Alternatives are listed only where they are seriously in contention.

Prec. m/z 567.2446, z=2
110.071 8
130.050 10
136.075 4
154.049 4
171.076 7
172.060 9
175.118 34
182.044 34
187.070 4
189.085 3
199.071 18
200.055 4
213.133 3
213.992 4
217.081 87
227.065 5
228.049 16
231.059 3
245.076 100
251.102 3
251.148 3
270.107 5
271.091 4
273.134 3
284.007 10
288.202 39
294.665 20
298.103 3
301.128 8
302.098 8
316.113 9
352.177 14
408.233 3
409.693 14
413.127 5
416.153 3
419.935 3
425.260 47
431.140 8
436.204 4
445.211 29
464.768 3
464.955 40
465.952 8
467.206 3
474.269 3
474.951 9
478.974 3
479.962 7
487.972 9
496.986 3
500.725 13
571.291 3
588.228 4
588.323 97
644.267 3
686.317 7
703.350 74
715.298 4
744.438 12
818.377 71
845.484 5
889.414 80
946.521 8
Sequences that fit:
- N(deam)EADDYHLR (prob. 99%)
Modified residues: deamidation on N1; Molecular formula: C47H68N14O19; Share of listed intensity explained: 77%; From protein: Intraflagellar transport-associated protein (IFTAP, Q86VG3); Location: 73-81; Organism: Homo sapiens; Observed mass: 1132.475 Da; Order not fixed by the main ion series: N1-E2
Ions assigned:
245.076	b2
588.323	y4
217.081	a2
889.414	y7
703.350	y5
818.377	y6
425.260	y3
288.202	y2
175.118	y1
445.211	y7++
294.665	y4++
228.049	b2-NH3
409.693	y6++
352.177	y5++
500.725	y8-H2O++
316.113	b3
302.098	internal ADD
110.071	immonium H
431.140	b4
301.128	internal YH
686.317	y5-NH3
227.065	b2-H2O
413.127	b4-H2O
436.204	y7-H2O++
136.075	immonium Y
187.070	internal AD
251.148	internal HL
298.103	b3-H2O
408.233	y3-NH3
231.059	internal DD
416.153	internal DYH
571.291	y4-NH3
273.134	internal YH-CO

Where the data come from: The sample material stems from Homo sapiens. The protease here was trypsin. The peptide ions were fragmented by HCD.